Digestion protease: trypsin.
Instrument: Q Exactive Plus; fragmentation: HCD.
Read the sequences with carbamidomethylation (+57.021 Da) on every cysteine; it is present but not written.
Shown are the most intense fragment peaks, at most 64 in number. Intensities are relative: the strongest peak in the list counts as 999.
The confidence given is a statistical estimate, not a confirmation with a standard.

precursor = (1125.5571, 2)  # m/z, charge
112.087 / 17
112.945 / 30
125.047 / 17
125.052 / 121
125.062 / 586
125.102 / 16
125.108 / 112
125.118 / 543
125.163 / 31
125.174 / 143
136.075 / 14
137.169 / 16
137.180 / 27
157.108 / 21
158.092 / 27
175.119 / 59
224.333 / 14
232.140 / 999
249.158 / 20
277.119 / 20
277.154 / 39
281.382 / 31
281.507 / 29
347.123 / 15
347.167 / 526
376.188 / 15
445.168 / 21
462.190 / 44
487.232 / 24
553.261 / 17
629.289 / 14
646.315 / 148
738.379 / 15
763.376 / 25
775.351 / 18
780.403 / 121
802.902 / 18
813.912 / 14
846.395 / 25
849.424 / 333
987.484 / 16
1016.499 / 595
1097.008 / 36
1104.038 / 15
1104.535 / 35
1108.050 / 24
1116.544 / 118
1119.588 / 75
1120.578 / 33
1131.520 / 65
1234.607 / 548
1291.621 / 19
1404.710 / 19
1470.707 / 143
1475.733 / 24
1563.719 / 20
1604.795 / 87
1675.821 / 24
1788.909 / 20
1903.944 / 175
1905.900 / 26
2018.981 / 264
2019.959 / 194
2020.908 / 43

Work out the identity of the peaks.
175.12: y1 +R, 232.14: y2 +G, 347.17: y3 +D, 462.19: y4 +D, 646.32: y6 +AI, 775.35: y7 +E, 846.40: y8 +A, 1016.50: y10 +GL, 1131.52: y11 +D, 1470.71: y14 +PLE, 813.91: y15++ +R, 849.42: y16++ +A, 987.48: y18++ +FE, 277.15: b2 +LY, 553.26: b4 +FE, 780.40: b6 +AR, 1119.59: b9 +PLE, 1234.61: b10 +D, 1291.62: b11 +G, 1404.71: b12 +L, 1475.73: b13 +A, 738.38: b13++, 1604.80: b14 +E, 802.90: b14++, 1675.82: b15 +A, 1788.91: b16 +I, 1903.94: b17 +D, 2018.98: b18 +D, 157.11: y1-H2O, 158.09: y1-NH3, 445.17: y4-NH3, 629.29: y6-NH3, 763.38: b6-NH3, 249.16: a2, 1116.54: precursor-H2O++, 277.12: FE internal, 112.09: immonium R-NH3, 136.08: immonium Y

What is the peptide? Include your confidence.
LYFEARPLEDGLAEAIDDGR 99%

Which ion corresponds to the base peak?
Identity of m/z 232.140: y2 - the last 2 residues (GR), charge 1+.